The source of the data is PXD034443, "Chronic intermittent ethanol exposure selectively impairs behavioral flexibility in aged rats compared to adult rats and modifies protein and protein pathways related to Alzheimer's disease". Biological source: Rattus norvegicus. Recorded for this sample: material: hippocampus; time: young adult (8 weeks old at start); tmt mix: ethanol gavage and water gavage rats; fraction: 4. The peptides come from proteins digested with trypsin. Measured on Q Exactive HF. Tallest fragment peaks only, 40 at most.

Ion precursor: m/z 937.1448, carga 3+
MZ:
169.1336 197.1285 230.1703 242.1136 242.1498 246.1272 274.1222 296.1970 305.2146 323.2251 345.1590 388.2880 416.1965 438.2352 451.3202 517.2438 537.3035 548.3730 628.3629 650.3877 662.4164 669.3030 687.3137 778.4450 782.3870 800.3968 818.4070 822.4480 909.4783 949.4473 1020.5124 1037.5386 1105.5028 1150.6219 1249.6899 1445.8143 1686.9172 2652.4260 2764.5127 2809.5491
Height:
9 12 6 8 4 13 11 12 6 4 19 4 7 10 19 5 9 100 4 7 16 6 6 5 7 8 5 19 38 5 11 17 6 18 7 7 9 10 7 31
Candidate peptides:
1) C(+57.02)LAATSTLMSSPGSPVVLQSC(+57.02)NPK(+304.21), probability 99%
Formula: C112[13C]7H202N30[15N]2O39S3
Calculated mass: 2808.4145 Da
Precursor error: -0.7 ppm
Intensity explained: 82%
Bond coverage: 16 of 23
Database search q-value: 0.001
Peak annotations: 169.13 [internal PV-CO], 197.13 [internal PV], 242.11 [internal SPG], 242.15 [internal LQ], 246.13 [a2], 274.12 [b2], 296.20 [internal PVV], 305.21 [cleaved tag], 345.16 [b3], 416.20 [b4], 438.24 [internal PGSPV], 451.32 [y1], 517.24 [b5], 537.30 [internal PGSPVV], 548.37 [y2], 662.42 [y3], 687.31 [b7-H2O], 800.40 [b8-H2O], 818.41 [b8], 822.45 [y4], 909.48 [y5], 949.45 [b9], 1020.51 [y6-NH3], 1037.54 [y6], 1105.50 [b11-H2O], 1150.62 [y7], 1249.69 [y8], 1445.81 [y10], 1686.92 [y13]